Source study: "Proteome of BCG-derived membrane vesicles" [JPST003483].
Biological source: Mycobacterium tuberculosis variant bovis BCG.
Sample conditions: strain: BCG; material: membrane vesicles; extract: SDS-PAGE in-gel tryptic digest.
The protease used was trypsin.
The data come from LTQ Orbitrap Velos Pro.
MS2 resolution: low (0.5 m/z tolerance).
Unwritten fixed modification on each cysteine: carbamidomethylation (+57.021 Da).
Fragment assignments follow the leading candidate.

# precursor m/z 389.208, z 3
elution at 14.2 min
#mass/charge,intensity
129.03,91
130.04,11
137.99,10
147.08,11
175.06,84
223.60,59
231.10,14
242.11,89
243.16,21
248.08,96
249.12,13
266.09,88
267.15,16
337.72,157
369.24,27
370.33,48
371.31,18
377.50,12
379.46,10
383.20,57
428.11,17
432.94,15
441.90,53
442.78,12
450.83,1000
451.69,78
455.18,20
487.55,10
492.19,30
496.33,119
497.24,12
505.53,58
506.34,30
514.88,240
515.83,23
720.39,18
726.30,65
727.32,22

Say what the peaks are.
y1 +R = 175.06, y3^2 +RD = 223.60, y5^2 +LD = 337.72, y7^2 +PE = 450.83, y8^2 +K = 514.88, b2 +HK = 266.09, b4 +PE = 492.19, b8^2 = 496.33, y7-H2O^2 = 441.90, b2-H2O = 248.08, precursor-H2O^3 = 383.20

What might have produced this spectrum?
HKPELDRDR
Confidence: confident, 99%
Alternative assignments: none

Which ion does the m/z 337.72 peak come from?
That's y5^2 at m/z 337.72, in other words the last 5 residues (LDRDR), charge 2+.